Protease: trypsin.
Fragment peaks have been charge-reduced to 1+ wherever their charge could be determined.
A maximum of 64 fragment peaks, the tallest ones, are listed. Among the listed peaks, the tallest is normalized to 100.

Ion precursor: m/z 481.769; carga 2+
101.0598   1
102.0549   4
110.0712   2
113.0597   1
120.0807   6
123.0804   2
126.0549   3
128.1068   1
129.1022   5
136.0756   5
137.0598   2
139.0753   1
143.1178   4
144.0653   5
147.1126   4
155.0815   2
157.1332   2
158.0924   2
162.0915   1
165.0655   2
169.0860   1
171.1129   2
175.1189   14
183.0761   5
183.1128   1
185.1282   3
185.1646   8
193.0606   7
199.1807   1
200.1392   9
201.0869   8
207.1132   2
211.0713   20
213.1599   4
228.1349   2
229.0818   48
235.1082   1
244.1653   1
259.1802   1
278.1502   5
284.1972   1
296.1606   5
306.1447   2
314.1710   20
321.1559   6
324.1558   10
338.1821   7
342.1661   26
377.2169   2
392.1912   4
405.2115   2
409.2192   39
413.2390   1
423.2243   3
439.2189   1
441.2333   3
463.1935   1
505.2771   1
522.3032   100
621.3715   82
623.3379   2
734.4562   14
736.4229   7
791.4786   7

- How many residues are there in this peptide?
  Number of residues: 8.

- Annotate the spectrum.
  175.1189 → y1+
338.1821 → y2+
409.2192 → y3+
522.3032 → y4+
621.3715 → y5+
734.4562 → y6+
791.4786 → y7+
229.0818 → b2+
342.1661 → b3+
441.2333 → b4+
158.0924 → y1-NH3+
321.1559 → y2-NH3+
392.1912 → y3-NH3+
505.2771 → y4-NH3+
211.0713 → b2-H2O+
324.1558 → b3-H2O+
423.2243 → b4-H2O+
144.0653 → a1+
201.0869 → a2+
314.1710 → a3+
413.2390 → a4+
143.1178 → internal GL-CO
157.1332 → internal IA-CO
171.1129 → internal GL
185.1282 → internal IA
185.1646 → internal LV-CO
207.1132 → internal AY-CO
213.1599 → internal LV
235.1082 → internal AY
284.1972 → internal VIA
102.0549 → immonium E
136.0756 → immonium Y

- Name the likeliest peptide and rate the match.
    [Acetyl]-EGLVIAYR, probability 85%

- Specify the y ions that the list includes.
  y1, y2, y3, y4, y5, y6 and y7.